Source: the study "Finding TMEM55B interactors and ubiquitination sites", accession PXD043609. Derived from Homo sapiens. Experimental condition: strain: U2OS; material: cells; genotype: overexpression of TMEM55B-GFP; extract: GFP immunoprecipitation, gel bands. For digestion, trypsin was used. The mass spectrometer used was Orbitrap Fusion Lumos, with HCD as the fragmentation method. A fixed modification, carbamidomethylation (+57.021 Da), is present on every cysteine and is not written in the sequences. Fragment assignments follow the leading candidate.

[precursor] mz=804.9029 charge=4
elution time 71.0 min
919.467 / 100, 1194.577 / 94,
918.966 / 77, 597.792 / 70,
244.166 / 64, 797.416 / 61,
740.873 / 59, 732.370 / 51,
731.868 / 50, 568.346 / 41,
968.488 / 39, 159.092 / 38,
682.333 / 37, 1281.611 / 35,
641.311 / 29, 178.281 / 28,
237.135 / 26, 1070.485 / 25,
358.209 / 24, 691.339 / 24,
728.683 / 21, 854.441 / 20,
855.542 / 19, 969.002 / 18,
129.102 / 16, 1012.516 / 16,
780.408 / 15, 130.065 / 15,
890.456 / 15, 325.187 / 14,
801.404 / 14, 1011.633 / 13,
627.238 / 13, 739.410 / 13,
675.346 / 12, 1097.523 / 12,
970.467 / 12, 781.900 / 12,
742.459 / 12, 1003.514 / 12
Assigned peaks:
919.47 → b16++ isotope
1194.58 → y11
918.97 → b16++
597.79 → y11++
244.17 → y2
797.42 → b14++
740.87 → b13++
732.37 → b13-H2O++ isotope
731.87 → b13-H2O++
568.35 → y5
968.49 → y9
159.09 → immonium W
682.33 → b12-H2O++
1281.61 → y12
641.31 → y12++
237.14 → b2
1070.49 → b9
358.21 → y3
691.34 → b12++
969.00 → y18++
129.10 → y1-H2O
890.46 → b15++
325.19 → internal-NPL
627.24 → internal-PEDNGN
739.41 → y7
1097.52 → y10
Best match: VHHGEELHMPITVIWGVSPEDNGNPLNPK
Conf.: almost certain
PTMs: none
Elemental formula: C143H218N40O43S
Calculated mass: 3215.5822 Da
Mass error: +0.1 ppm
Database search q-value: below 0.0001
Protein match: Protein dispatched homolog 1 (DISP1, Q96F81)
Location: 777-805
Protein's organism: Homo sapiens